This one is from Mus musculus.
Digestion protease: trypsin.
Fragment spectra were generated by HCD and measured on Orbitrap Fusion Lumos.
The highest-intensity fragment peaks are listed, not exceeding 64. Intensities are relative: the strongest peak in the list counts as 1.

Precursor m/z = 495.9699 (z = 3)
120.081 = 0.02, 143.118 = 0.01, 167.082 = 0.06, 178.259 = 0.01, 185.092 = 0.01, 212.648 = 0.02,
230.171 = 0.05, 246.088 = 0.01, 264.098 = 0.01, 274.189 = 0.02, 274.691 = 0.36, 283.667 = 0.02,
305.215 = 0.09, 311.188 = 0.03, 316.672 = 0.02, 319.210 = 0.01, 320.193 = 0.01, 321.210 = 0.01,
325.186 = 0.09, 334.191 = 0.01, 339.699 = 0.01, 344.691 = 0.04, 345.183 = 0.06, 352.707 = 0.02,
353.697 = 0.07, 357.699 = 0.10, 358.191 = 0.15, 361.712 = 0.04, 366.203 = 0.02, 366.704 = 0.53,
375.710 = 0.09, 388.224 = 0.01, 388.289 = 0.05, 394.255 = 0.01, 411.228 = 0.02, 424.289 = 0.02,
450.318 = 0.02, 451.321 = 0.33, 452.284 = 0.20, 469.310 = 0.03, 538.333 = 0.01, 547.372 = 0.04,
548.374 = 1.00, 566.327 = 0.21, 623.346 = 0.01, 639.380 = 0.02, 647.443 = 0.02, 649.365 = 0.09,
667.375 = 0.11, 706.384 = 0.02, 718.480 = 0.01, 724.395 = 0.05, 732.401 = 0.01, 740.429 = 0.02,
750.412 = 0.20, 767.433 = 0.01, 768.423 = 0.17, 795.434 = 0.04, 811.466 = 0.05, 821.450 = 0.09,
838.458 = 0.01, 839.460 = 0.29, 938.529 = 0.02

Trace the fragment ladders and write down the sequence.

With a charge of 3+, the precursor at m/z 495.9699 amounts to 1484.888 Da as a neutral molecule.

From the C-terminus, the y series, with water plus one proton (19.018) as its origin:
y1 451.321: +432.303 = K(+304.21)
y2 548.374: +97.053 = P
y3 647.443: +99.069 = V
y4 718.480: +71.037 = A
Delta mass, final y ion to intact peptide (MH+): 767.42 = an unread stretch

b ions, from the N-terminus, starting at a proton (1.007):
b1 452.284: +451.277 = F with the terminal +304.21
b2 566.327: +114.043 = N
b3 667.375: +101.048 = T
b4 768.423: +101.048 = T
b5 839.460: +71.037 = A
b6 938.529: +99.069 = V
Subtracting water and the last b ion from MH+: 529.36 = a gap (could be K(+304.21) + P, in either order)

Match: (tmtpro)-FNTTAVPK(tmtpro), calculated mass 1484.885 Da.

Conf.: firm
Fragment matches:
548.374 → y2
274.691 → y2^2
451.321 → y1
839.460 → b5
566.327 → b2
750.412 → b4-18
452.284 → b1
768.423 → b4
667.375 → b3
821.450 → b5-18
305.215 → cleaved tag
649.365 → b3-18
811.466 → a5
647.443 → y3
938.529 → b6
740.429 → a4
424.289 → a1
639.380 → a3
120.081 → immonium F
538.333 → a2
718.480 → y4